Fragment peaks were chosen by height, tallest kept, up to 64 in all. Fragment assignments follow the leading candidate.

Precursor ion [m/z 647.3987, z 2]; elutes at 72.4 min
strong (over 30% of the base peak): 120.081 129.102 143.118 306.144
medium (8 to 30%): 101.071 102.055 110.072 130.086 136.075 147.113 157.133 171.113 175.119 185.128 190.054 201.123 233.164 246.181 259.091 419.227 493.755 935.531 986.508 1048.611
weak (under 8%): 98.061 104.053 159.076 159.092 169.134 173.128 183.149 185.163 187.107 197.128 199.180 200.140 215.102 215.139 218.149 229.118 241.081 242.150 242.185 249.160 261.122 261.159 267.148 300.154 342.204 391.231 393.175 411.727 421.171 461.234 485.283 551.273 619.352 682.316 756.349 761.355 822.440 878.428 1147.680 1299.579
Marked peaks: imm. Q = 101.071, imm. E = 102.055, y_1-18 = 129.102, y_1-17 = 130.086, y_1 = 147.113, a_2 = 197.128, y_2 = 246.181, b_7(2+) = 411.727, b_7 = 822.440, b_8 = 935.531, b_9 = 1048.611, b_10 = 1147.680
Peptide candidates:
  (-17.03)-QLREQIALLVK (probable, 90%)
Calculated monoisotopic mass: 1292.7816 Da | Precursor mass error: +0.9 ppm | Share of listed intensity explained: 22% | Protein: M-phase inducer phosphatase 3 (CDC25C, P30307) | Residues: 459-469 | Protein's organism: Homo sapiens | Neutral mass: 1292.783 Da

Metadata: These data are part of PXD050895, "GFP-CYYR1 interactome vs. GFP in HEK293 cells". The sample was obtained from Homo sapiens. Experimental condition: strain: HEK293; material: cell lysate; extract: GFP-Trap affinity pull-down. Protease: trypsin. Fragmentation: HCD; instrument: Q Exactive HF-X.